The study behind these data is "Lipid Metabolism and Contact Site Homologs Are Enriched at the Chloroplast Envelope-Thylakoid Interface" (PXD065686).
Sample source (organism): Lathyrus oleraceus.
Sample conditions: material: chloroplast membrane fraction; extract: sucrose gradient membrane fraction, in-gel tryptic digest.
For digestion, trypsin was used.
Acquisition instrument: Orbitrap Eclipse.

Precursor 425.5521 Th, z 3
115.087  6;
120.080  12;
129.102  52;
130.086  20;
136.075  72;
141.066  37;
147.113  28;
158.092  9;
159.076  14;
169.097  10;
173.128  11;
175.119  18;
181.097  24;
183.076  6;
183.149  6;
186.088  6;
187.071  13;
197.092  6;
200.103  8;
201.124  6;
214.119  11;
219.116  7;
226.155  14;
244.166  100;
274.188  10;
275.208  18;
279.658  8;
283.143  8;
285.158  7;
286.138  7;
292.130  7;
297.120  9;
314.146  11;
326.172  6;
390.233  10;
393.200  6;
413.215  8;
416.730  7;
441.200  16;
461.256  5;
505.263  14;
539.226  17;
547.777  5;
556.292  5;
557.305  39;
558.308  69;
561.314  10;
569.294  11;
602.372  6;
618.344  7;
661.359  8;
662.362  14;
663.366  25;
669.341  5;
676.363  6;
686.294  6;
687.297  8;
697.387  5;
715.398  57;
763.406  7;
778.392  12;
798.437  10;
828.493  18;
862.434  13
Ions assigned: 147.113 y1 +K, 275.208 y2 +K, 390.233 y3 +D, 505.263 y4 +D, 618.344 y5 +L, 715.398 y6 +P, 862.434 y7 +M(ox), 214.119 b2 +VN, 285.158 b3 +A, 413.215 b4 +Q, 129.102 y1-H2O, 130.086 y1-NH3, 697.387 y6-H2O, 798.437 y7-CH4SO, 197.092 b2-NH3, 314.146 internal-NAQ, 326.172 internal-PLD, 441.200 internal-PLDD, 569.294 internal-PLDDK
Best candidate: VNAQM(ox)PLDDKK [firm]
Chemical formula: C53H91N15O19S
Mass error: +0.7 ppm
Backbone bonds with an ion: 9 of 10
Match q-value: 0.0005
Protein match: Dephospho-CoA kinase (KIW84_031001, A0A9D4XTV7)
Position in protein: 158-168
Organism: Pisum sativum
Measured neutral mass: 1273.634 Da
Residues the ladder does not order: V1-N2